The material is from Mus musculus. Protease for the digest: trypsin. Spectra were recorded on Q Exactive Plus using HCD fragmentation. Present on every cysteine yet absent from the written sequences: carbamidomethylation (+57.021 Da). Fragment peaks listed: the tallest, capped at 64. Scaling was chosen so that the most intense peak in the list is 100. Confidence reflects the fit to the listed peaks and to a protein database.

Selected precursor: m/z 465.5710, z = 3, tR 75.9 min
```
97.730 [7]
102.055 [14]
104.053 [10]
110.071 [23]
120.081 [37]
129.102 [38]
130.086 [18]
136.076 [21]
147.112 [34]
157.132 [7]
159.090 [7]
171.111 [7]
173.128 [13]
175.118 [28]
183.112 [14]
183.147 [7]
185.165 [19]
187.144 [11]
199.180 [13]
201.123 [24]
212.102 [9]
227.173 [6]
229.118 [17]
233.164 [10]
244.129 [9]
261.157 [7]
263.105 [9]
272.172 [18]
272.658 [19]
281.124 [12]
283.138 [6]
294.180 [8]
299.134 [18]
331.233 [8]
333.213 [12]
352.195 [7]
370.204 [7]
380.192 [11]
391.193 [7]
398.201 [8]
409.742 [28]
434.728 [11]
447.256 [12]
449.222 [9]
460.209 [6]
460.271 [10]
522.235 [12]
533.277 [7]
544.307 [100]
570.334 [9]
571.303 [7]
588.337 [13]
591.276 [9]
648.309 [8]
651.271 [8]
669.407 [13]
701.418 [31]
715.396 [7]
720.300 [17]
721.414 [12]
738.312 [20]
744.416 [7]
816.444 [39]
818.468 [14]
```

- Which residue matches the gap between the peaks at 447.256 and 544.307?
  The peaks are 97.051 apart, matching proline (P) with residue mass 97.053.

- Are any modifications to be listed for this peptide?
  No, none to report.

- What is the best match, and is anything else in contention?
  KDFMESLPNSVK 99%

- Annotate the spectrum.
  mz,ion
102.06,immonium E
104.05,immonium M
120.08,immonium F
129.10,y1-H2O
130.09,y1-NH3
147.11,y1
244.13,b2
272.66,y5^2
281.12,int(PNS-H2O)
299.13,int(PNS)
333.21,y3
391.19,b3
398.20,int(PNSV)
447.26,y4
522.24,b4
544.31,y5
651.27,b5
720.30,b6-H2O
738.31,b6
744.42,y7

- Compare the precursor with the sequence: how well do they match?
  Theoretical m/z 465.5710; mass error 0.0 ppm.

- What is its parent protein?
  Nucleosome assembly protein 1-like 5 (Nap1l5, Q9JJF0), residues 54 to 65.

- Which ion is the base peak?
  m/z 544.307: y5, the last 5 residues (PNSVK), charge 1+.

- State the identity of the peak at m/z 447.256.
  The peak at m/z 447.256 comes from y4, that is, the last 4 residues (NSVK), charge 1+.